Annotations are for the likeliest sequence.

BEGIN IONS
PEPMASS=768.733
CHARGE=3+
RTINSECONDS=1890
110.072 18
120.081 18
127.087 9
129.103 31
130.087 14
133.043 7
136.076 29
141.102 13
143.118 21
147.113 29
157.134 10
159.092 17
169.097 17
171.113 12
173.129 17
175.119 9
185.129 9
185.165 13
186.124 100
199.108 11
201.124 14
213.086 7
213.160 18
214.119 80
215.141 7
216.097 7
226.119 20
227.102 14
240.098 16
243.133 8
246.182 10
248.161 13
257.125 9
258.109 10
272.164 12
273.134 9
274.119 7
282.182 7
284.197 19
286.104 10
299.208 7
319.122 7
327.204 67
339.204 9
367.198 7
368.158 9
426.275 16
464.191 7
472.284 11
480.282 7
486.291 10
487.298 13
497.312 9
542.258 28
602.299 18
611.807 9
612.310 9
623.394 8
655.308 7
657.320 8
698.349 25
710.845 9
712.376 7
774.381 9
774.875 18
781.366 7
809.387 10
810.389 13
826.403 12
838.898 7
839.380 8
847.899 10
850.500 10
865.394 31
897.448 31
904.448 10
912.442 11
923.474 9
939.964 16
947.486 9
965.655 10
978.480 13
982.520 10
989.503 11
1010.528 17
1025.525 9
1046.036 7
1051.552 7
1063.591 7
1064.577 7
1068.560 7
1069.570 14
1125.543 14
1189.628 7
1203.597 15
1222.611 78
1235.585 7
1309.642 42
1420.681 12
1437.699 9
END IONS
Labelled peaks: y(1) 147.113; y(4) 542.258; y(6) 698.349; y(7) 826.403; y(8) 897.448; y(9) 1010.528; y(10) 1125.543; y(11) 1222.611; y(11)++ 611.807; y(12) 1309.642; y(13) 1437.699; y(15)++ 847.899; y(16)++ 904.448; y(17)++ 939.964; y(18)++ 989.503; y(19)++ 1046.036; b(2) 214.119; b(3) 327.204; b(4) 426.275; b(5) 497.312; y(1)-H2O 129.103; y(1)-NH3 130.087; y(7)-NH3 809.387; y(13)-NH3 1420.681; y(13)-NH3++ 710.845; y(14)-H2O++ 774.381; y(14)-NH3++ 774.875; y(15)-H2O++ 838.898; y(15)-NH3++ 839.380; b(5)-NH3 480.282; b(10)-H2O 1064.577; a(2) 186.124; a(3) 299.208; internal VA-CO 143.118; internal AI-CO 157.134; internal VA 171.113; internal AI 185.129; internal VL-CO 185.165; internal PD 213.086; internal VL 213.160; internal IE-CO 215.141; internal QS 216.097; internal EQ-H2O 240.098; internal IE 243.133; internal QQ 257.125; internal EQ 258.109; internal LVA 284.197; imm H 110.072; y(11)++ iso1 612.310
Candidate sequences: {"NVLVAIEQQSPDIAQGVHEEK": 0.99}
PTMs: none; Molecular formula: C99H162N28O35; Intensity explained: 62%; Bond coverage: 15 of 20; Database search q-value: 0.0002; Organism: Saccharomyces cerevisiae; Neutral mass: 2303.177 Da; Termini: one end was not made by the enzyme

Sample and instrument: Source organism: Saccharomyces cerevisiae. The sample: material: affinity-purified protein complexes from cell lysate; medium: YPD rich medium; time: grown to OD600 1.0; extract: anti-FLAG or IgG bead affinity purification, on-bead trypsin digest. The digestion used trypsin. Instrument and fragmentation method: Q Exactive HF, HCD.